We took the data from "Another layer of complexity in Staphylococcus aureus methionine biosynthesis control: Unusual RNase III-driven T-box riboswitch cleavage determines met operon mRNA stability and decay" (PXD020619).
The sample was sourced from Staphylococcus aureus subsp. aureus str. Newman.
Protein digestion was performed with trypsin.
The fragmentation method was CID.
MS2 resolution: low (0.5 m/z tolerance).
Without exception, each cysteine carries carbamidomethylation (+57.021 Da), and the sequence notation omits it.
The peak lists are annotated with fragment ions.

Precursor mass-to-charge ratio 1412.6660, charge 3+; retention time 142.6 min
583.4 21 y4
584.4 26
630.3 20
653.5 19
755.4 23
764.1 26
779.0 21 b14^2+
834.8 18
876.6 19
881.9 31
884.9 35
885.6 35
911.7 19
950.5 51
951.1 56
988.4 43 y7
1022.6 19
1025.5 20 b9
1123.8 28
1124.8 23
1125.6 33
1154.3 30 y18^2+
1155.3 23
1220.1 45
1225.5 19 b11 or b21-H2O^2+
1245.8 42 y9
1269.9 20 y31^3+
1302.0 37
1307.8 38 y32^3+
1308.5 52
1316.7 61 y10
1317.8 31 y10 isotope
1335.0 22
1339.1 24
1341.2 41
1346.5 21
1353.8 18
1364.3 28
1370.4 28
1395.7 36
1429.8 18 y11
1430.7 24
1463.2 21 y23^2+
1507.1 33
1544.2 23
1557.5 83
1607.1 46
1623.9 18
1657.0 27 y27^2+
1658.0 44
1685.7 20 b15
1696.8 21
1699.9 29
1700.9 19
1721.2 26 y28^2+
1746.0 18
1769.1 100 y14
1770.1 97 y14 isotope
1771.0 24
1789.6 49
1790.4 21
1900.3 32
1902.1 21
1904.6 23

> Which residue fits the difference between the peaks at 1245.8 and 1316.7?
Spacing 70.9 -> alanine (A), residue mass 71.0.

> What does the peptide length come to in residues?
Residues: 35.

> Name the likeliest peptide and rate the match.
EADNTEK[+8.0142]QTVTSLMEIMYEDMPQNLAEQYEIYK[+8.0142]EK[+8.0142] (99%)

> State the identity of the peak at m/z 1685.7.
The m/z 1685.7 peak is b15, meaning the first 15 residues (EADNTEKQTVTSLME), charge 1+.

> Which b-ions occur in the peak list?
b9, b14 and b15.

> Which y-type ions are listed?
y4, y7, y9, y10, y11, y14, y18, y23, y27, y28, y31 and y32.

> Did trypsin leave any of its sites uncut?
It has none.